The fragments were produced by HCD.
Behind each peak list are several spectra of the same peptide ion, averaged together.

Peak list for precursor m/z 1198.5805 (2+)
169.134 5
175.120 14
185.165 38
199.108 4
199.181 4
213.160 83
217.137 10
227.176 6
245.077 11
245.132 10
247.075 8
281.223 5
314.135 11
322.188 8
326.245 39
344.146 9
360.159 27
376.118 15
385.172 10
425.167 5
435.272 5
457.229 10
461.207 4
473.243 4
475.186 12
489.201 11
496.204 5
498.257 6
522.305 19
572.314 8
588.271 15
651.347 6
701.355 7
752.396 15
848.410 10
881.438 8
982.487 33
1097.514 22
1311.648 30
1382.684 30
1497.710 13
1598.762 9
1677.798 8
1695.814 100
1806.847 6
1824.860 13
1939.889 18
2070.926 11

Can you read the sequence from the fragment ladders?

Given a precursor m/z of 1198.5805 and a charge of 2+, the neutral mass equals 2395.146 Da.

y fragments, read from the C-terminus, starting with one water and one proton (19.018):
y1 175.120: +156.102 = R
y2 322.188: +147.068 = F
y3 435.272: +113.084 = L/I
y4 522.305: +87.033 = S
y5 651.347: +129.042 = E
y6 752.396: +101.049 = T
y7 881.438: +129.042 = E
y8 982.487: +101.049 = T
y9 1097.514: +115.027 = D
y11 1311.648: +214.134 = a gap that could be L/I + T
y12 1382.684: +71.036 = A
y13 1497.710: +115.026 = D
y14 1598.762: +101.052 = T
y15 1695.814: +97.052 = P
y16 1824.860: +129.046 = E
y17 1939.889: +115.029 = D
y18 2070.926: +131.037 = M
Gap from the last y ion to MH+: 325.23 = residues left unassigned

b ladder, starting at 1.007 for a proton, read from the N-terminus:
b2 213.160: +212.153 = a gap that could be L/I + V
b3 326.245: +113.085 = L/I
b5 572.314: +246.069 = a gap that could be D + M
b6 701.355: +129.041 = E

Reading, N- to C-terminus: {212.153}LMDEPTDA{214.134}DTETESLFR (unresolved stretches are given as masses). Leu and Ile weigh the same, so both are written L.

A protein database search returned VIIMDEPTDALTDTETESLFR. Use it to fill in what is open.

VI accounts for the 212.153 gap (calc. 212.152).
LT accounts for the 214.134 gap (calc. 214.132).
Peptide mass: 2395.146 Da (calculated).

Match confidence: 99%
Matched peaks: 175.120 [y1]; 322.188 [y2]; 435.272 [y3]; 522.305 [y4]; 651.347 [y5]; 752.396 [y6]; 881.438 [y7]; 982.487 [y8]; 1097.514 [y9]; 1311.648 [y11]; 1382.684 [y12]; 1497.710 [y13]; 1598.762 [y14]; 1695.814 [y15]; 848.410 [y15^2]; 1824.860 [y16]; 1939.889 [y17]; 2070.926 [y18]; 213.160 [b2]; 326.245 [b3]; 572.314 [b5]; 701.355 [b6]; 1677.798 [y15-H2O]; 1806.847 [y16-H2O]; 185.165 [a2]; 199.108 [internal PT]; 199.181 [internal II-CO]; 217.137 [internal IM-CO]; 227.176 [internal II]; 245.077 [internal DE]; 245.132 [internal IM]; 247.075 [internal MD]; 314.135 [internal PTD]; 360.159 [internal IMD]; 376.118 [internal MDE]; 385.172 [internal PTDA]; 473.243 [internal IIMD]; 489.201 [internal IMDE]; 498.257 [internal PTDAL]